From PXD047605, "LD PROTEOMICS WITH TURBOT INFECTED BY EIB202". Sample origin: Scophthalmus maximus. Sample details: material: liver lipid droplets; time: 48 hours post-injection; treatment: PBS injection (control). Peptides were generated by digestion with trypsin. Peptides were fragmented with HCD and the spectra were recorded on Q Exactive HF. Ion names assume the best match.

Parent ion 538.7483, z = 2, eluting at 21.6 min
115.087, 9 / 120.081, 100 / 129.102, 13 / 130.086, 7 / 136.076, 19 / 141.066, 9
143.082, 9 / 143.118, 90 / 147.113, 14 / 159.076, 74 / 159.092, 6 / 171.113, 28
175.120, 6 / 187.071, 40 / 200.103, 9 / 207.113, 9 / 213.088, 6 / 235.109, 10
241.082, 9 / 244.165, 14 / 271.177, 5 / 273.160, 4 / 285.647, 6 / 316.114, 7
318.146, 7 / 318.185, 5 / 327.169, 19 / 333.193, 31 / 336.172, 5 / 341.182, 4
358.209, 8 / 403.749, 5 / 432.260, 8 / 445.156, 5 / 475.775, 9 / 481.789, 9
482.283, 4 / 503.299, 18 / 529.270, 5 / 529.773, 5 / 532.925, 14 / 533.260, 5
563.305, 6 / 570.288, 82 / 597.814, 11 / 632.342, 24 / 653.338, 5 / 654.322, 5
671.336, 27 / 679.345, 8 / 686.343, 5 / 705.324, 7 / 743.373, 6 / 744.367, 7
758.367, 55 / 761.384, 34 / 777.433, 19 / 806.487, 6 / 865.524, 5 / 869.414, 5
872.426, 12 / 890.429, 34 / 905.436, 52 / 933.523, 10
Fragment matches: 129.10 y1-H2O, 130.09 y1-NH3, 147.11 y1, 159.08 a2, 159.09 immonium W, 187.07 b2, 316.11 b3, 333.19 y2, 445.16 b4, 503.30 y4, 632.34 y5, 743.37 y6-H2O, 761.38 y6, 890.43 y7
First choice: DAEEEGIWK
Confidence in the match: 99%
Elemental formula: C47H69N11O18; Monoisotopic mass: 1075.4822 Da; Explained intensity: 29%; Cleavages seen: 6 of 8; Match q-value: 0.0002; Measured neutral mass: 1075.482 Da; Order taken from the database: D1-A2, G6-I7